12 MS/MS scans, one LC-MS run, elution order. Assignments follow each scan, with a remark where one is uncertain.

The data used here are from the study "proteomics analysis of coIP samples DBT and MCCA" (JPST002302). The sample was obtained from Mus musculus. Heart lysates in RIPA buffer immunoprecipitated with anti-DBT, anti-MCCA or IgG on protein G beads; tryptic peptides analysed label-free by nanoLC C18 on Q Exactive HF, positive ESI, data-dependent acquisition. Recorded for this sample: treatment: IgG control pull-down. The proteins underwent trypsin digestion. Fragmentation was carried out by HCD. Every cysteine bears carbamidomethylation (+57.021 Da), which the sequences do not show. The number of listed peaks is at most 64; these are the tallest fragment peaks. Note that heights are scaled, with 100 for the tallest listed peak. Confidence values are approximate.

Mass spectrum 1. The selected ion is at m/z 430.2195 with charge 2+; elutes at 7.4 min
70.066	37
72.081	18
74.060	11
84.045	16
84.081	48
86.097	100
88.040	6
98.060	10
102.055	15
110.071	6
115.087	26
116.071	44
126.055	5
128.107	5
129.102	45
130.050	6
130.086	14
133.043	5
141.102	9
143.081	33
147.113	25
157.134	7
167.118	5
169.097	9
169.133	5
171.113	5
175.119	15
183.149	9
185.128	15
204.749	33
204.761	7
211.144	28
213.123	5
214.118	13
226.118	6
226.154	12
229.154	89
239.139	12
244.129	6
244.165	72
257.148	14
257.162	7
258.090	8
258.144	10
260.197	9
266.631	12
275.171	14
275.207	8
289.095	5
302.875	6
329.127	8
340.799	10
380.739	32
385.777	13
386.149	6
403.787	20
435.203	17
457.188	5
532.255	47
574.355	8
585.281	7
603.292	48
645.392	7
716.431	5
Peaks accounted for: 147.113 -> y_1 | 275.171 -> y_3 | 435.203 -> y_4 | 585.281 -> b_5 | 129.102 -> y_1-18 | 130.086 -> y_1-17 | 257.162 -> y_3-18 | 258.144 -> y_3-17 | 72.081 -> V immonium | 84.045 -> E-18 immonium | 84.081 -> K-17 immonium | 86.097 -> L/I immonium | 102.055 -> E immonium | 133.043 -> C(cam) immonium
Top hit: (+26)-VGELCAGK
ID confidence: 0.40
Runners-up: other (confidence 0.60)

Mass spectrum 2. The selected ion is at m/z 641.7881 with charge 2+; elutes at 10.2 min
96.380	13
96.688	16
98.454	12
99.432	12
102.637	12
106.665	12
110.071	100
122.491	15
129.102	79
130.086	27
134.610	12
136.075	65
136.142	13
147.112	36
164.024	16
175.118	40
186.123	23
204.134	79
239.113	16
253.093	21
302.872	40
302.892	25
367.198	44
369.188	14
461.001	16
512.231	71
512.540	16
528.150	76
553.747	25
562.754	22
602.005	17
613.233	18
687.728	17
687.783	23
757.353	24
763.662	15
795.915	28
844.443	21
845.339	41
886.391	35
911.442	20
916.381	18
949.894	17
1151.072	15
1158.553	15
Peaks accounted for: 147.112 -> y_1 | 204.134 -> y_2 | 367.198 -> y_3 | 757.353 -> y_6 | 886.391 -> y_7 | 512.231 -> y_8(2+) | 562.754 -> y_9(2+) | 845.339 -> b_7 | 916.381 -> b_8 | 129.102 -> y_1-18 | 130.086 -> y_1-17 | 186.123 -> y_2-18 | 553.747 -> y_9-18(2+) | 239.113 -> internal TH | 110.071 -> H immonium | 136.075 -> Y immonium
Top hit: ASTHETW(diox)AYGK
ID confidence: 0.85
Runners-up: other (confidence 0.15)
Chemical formula: C56H79N15O20; Mass error: -0.7 ppm; Share of listed intensity explained: 55%; Protein's organism: Mus musculus

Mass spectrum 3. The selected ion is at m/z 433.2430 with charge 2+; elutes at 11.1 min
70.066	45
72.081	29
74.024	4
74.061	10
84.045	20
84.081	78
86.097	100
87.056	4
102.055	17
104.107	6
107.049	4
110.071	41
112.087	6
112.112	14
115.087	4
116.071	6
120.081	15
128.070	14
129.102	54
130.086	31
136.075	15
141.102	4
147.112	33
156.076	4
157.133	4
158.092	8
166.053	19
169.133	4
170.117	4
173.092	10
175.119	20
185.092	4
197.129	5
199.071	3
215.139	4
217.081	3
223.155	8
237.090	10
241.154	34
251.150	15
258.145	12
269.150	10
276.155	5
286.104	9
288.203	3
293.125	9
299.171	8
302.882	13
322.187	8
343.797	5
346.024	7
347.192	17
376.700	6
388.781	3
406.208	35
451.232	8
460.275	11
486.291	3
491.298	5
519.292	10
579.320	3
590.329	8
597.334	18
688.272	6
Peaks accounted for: 147.112 -> y_1 | 276.155 -> y_2 | 347.192 -> y_3 | 460.275 -> y_4 | 597.334 -> y_5 | 299.171 -> y_5(2+) | 269.150 -> b_2 | 406.208 -> b_3 | 519.292 -> b_4 | 590.329 -> b_5 | 129.102 -> y_1-18 | 130.086 -> y_1-17 | 258.145 -> y_2-18 | 579.320 -> y_5-18 | 112.112 -> a_1 | 241.154 -> a_2 | 491.298 -> a_4 | 223.155 -> internal HL-28 | 251.150 -> internal HL | 322.187 -> internal HLA | 451.232 -> internal EHLA | 84.045 -> E-18 immonium | 84.081 -> K-17 immonium | 86.097 -> L/I immonium | 102.055 -> E immonium | 110.071 -> H immonium
Top hit: (+26)-LEHLAEK
ID confidence: 0.75
Runners-up: other (confidence 0.25)

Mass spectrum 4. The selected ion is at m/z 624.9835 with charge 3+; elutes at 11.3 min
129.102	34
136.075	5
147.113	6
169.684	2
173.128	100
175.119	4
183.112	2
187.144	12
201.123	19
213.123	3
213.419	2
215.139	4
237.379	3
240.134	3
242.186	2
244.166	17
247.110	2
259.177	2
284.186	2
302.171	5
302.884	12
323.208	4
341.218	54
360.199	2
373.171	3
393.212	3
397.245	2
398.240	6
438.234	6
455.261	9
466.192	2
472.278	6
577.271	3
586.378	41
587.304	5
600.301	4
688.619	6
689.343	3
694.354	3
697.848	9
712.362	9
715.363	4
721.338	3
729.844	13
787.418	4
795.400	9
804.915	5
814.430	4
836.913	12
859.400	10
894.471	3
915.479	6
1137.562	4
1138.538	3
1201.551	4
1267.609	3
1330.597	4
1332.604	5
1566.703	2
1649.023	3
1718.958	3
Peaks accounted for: 147.113 -> y_1 | 244.166 -> y_2 | 341.218 -> y_3 | 455.261 -> y_4 | 712.362 -> y_6 | 859.400 -> y_7 | 1201.551 -> y_10 | 1330.597 -> y_11 | 729.844 -> y_12(2+) | 836.913 -> y_14(2+) | 201.123 -> b_2 | 302.171 -> b_3 | 787.418 -> b_7 | 915.479 -> b_8 | 129.102 -> y_1-18 | 323.208 -> y_3-18 | 438.234 -> y_4-17 | 795.400 -> y_7-64 | 894.471 -> y_8-64 | 697.848 -> y_12-64(2+) | 721.338 -> y_12-17(2+) | 804.915 -> y_14-64(2+) | 183.112 -> b_2-18 | 397.245 -> b_4-18 | 173.128 -> a_2 | 187.144 -> internal TI-28 | 215.139 -> internal TI | 242.186 -> internal IK | 247.110 -> internal VM(ox) | 373.171 -> internal KED | 472.278 -> internal TIKE
Top hit: TVTIKEDQVM(ox)Q(deam)QNPPK
ID confidence: 0.55
Runners-up: TVTIKEDQVM(ox)QQ(deam)NPPK (confidence 0.40)
The fragments leave the site open.
Protein's organism: Mus musculus

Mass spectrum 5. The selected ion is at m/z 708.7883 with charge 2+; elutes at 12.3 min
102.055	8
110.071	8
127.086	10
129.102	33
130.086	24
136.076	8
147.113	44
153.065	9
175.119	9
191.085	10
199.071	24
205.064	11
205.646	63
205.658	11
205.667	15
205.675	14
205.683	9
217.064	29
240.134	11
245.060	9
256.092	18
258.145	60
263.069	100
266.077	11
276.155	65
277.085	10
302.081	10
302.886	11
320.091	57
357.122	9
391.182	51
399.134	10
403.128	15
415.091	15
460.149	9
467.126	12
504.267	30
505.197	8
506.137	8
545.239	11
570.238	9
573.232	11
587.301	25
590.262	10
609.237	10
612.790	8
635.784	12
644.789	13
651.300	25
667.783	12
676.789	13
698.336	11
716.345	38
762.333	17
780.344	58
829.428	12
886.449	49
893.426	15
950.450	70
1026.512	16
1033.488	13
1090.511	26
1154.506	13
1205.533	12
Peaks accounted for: 147.113 -> y_1 | 276.155 -> y_2 | 391.182 -> y_3 | 504.267 -> y_4 | 651.300 -> y_5 | 780.344 -> y_6 | 893.426 -> y_7 | 950.450 -> y_8 | 467.126 -> b_4 | 129.102 -> y_1-18 | 130.086 -> y_1-17 | 258.145 -> y_2-18 | 587.301 -> y_5-64 | 716.345 -> y_6-64 | 762.333 -> y_6-18 | 829.428 -> y_7-64 | 886.449 -> y_8-64 | 506.137 -> b_5-18 | 676.789 -> prec-64(2+) | 505.197 -> internal EM(ox)ID | 102.055 -> E immonium
Top hit: MDGM(diox)GIEM(ox)IDEK
ID confidence: 0.75
Runners-up: M(diox)DGMGIEM(ox)IDEK (confidence 0.10)
The fragments leave the site open.
Protein's organism: Mus musculus

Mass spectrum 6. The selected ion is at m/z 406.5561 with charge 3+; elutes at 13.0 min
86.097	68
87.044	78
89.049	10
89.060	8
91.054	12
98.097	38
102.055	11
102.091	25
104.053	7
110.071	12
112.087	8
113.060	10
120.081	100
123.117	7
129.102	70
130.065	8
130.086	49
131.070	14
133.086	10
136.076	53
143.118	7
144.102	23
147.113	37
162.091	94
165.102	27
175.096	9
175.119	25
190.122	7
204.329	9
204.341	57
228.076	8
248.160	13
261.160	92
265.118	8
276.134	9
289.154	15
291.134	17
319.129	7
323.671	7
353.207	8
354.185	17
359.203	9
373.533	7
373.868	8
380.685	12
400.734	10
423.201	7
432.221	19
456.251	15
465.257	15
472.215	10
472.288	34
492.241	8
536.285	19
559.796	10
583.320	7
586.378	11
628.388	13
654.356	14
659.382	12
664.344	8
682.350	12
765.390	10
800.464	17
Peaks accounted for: 147.113 -> y_1 | 248.160 -> y_2 | 800.464 -> y_7 | 400.734 -> y_7(2+) | 465.257 -> y_8(2+) | 289.154 -> b_2 | 380.685 -> b_6(2+) | 129.102 -> y_1-18 | 130.086 -> y_1-17 | 456.251 -> y_8-18(2+) | 98.097 -> a_1 | 261.160 -> a_2 | 472.215 -> internal EGER | 86.097 -> L/I immonium | 102.055 -> E immonium | 112.087 -> R-17 immonium | 136.076 -> Y immonium
Top hit: (+26)-VYEGERPLTK
ID confidence: 0.55
Runners-up: other (confidence 0.45)

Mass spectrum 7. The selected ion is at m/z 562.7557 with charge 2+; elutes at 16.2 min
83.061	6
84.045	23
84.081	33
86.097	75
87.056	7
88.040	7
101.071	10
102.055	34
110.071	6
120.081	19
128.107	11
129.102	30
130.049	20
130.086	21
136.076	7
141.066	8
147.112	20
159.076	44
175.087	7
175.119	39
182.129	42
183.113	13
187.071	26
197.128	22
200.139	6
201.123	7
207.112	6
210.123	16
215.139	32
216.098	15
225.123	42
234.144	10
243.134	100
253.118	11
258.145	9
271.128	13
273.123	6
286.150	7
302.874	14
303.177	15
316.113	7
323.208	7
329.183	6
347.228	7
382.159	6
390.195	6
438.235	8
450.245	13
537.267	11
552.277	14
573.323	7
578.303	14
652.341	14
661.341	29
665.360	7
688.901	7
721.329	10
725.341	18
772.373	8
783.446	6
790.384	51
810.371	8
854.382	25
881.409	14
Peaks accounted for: 175.119 -> y_1 | 303.177 -> y_2 | 450.245 -> y_3 | 578.303 -> y_4 | 725.341 -> y_5 | 854.382 -> y_6 | 271.128 -> b_2 | 286.150 -> y_2-17 | 661.341 -> y_5-64 | 790.384 -> y_6-64 | 253.118 -> b_2-18 | 382.159 -> b_3-18 | 130.049 -> a_1 | 243.134 -> a_2 | 84.045 -> E-18 immonium | 86.097 -> L/I immonium | 88.040 -> D immonium | 101.071 -> Q immonium | 102.055 -> E immonium | 120.081 -> F immonium
Top hit: (ac)-DLEM(ox)QFQR
ID confidence: 0.65
Runners-up: other (confidence 0.35)

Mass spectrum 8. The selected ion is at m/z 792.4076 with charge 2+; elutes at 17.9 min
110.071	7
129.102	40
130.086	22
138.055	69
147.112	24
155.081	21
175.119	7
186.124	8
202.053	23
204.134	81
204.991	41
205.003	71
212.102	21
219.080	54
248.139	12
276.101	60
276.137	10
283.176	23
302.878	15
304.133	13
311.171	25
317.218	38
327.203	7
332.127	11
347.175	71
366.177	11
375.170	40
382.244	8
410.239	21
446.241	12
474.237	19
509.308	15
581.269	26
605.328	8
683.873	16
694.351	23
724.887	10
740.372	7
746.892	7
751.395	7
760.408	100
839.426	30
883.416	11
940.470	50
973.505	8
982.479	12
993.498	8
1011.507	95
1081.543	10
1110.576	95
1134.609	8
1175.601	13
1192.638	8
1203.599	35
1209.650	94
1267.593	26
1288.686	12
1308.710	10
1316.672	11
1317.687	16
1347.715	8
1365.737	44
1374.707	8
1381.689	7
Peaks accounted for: 147.112 -> y_1 | 204.134 -> y_2 | 317.218 -> y_3 | 839.426 -> y_8 | 940.470 -> y_9 | 1011.507 -> y_10 | 1110.576 -> y_11 | 1209.650 -> y_12 | 605.328 -> y_12(2+) | 1308.710 -> y_13 | 1365.737 -> y_14 | 219.080 -> b_2 | 276.101 -> b_3 | 375.170 -> b_4 | 474.237 -> b_5 | 1267.593 -> b_13 | 129.102 -> y_1-18 | 130.086 -> y_1-17 | 186.124 -> y_2-18 | 993.498 -> y_10-18 | 1347.715 -> y_14-18 | 155.081 -> b_2-64 | 212.102 -> b_3-64 | 311.171 -> b_4-64 | 410.239 -> b_5-64 | 509.308 -> b_6-64 | 1203.599 -> b_13-64 | 347.175 -> a_4 | 446.241 -> a_5 | 760.408 -> prec-64(2+) | 304.133 -> internal M(ox)GV
Top hit: AM(ox)GVVVATGVNTEIGK + a sodium ion in place of a proton (+21.982 Da) (site open)
ID confidence: 0.90
Protein's organism: Mus musculus

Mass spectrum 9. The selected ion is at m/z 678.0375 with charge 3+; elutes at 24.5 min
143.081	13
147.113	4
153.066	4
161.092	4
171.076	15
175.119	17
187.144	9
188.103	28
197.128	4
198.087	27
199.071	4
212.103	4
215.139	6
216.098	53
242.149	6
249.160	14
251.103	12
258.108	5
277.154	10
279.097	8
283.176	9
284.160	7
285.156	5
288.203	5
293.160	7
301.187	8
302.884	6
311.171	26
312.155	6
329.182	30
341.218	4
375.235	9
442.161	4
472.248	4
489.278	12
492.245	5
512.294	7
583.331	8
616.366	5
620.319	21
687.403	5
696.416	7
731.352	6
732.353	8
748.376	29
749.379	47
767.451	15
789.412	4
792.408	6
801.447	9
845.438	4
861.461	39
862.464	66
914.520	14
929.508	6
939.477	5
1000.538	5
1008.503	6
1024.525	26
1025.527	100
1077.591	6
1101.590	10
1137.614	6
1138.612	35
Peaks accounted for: 147.113 -> y_1 | 616.366 -> y_6 | 687.403 -> y_7 | 801.447 -> y_8 | 929.508 -> y_9 | 1000.538 -> y_10 | 1101.590 -> y_11 | 171.076 -> b_2-18 | 258.108 -> b_3-18 | 161.092 -> a_2
Top hit: TSSVTLQTITAQNAAVQ(deam)AVK
ID confidence: 0.40
Runners-up: other (confidence 0.60)

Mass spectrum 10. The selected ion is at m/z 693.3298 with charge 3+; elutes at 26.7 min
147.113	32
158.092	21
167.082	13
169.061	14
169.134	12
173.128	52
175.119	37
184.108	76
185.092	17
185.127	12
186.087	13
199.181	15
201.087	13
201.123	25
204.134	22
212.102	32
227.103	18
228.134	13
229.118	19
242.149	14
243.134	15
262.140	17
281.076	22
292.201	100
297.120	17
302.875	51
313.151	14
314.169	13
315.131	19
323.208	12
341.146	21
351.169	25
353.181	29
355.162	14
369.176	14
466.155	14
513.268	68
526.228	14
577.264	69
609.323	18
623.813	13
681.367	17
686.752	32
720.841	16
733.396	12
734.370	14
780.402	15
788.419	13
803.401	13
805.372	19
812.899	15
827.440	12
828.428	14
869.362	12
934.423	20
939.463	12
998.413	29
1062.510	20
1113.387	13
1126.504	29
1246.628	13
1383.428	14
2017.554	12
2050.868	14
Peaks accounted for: 147.113 -> y_1 | 204.134 -> y_2 | 351.169 -> y_3 | 577.264 -> y_5 | 869.362 -> y_7 | 998.413 -> y_8 | 1126.504 -> y_9 | 212.102 -> b_2 | 341.146 -> b_3 | 526.228 -> b_5 | 513.268 -> y_5-64 | 805.372 -> y_7-64 | 1062.510 -> y_9-64 | 1246.628 -> y_11-64 | 803.401 -> y_14-18(2+) | 184.108 -> a_2 | 313.151 -> a_3 | 297.120 -> internal AEN-18 | 314.169 -> internal AIE | 315.131 -> internal AEN
Top hit: (+26)-NAENAIEALKEYEPEM(ox)GK
ID confidence: 0.80
Runners-up: other (confidence 0.20)

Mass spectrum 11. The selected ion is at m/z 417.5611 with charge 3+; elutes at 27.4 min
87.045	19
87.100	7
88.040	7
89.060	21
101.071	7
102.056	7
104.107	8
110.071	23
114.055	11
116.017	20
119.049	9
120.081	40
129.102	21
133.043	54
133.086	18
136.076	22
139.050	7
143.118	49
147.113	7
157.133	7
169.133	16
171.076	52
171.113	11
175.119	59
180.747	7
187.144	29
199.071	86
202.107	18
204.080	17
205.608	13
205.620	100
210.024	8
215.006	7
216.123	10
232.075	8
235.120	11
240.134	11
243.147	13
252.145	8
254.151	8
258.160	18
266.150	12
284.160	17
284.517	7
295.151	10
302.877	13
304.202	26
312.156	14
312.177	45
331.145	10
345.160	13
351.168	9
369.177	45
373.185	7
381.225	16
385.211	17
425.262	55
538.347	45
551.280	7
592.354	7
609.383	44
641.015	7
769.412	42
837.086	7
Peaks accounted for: 175.119 -> y_1 | 312.177 -> y_2 | 425.262 -> y_3 | 538.347 -> y_4 | 609.383 -> y_5 | 769.412 -> y_6 | 385.211 -> y_6(2+) | 199.071 -> b_2 | 312.156 -> b_3 | 369.177 -> b_4 | 295.151 -> y_2-17 | 592.354 -> y_5-17 | 351.168 -> b_4-18 | 114.055 -> a_1 | 171.076 -> a_2 | 284.160 -> a_3 | 143.118 -> internal GL-28 | 171.113 -> internal GL | 204.080 -> internal CA-28 | 232.075 -> internal CA | 331.145 -> internal GLC | 345.160 -> internal LCA | 88.040 -> D immonium | 110.071 -> H immonium | 133.043 -> C(cam) immonium
Top hit: (+26)-DGLGLCALIHR
ID confidence: 0.90
Mass error: +1.1 ppm; Share of listed intensity explained: 56%; Protein's organism: Mus musculus

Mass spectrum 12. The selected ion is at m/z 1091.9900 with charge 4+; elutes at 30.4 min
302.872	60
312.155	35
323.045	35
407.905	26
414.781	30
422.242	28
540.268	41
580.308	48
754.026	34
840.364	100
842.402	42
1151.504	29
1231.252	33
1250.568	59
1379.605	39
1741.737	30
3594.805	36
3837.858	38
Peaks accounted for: 422.242 -> y_4 | 580.308 -> y_6 | 842.402 -> y_8 | 1250.568 -> y_12 | 840.364 -> b_7 | 1151.504 -> b_10 | 1379.605 -> b_12 | 312.155 -> internal PVD | 540.268 -> internal PVDLD
Top hit: NLHM(ox)EQAPVDLDQPTSSFHVGTCFANAESGTYFDGTGFAK via the M+2 peak
ID confidence: 0.55
Runners-up: other (confidence 0.45)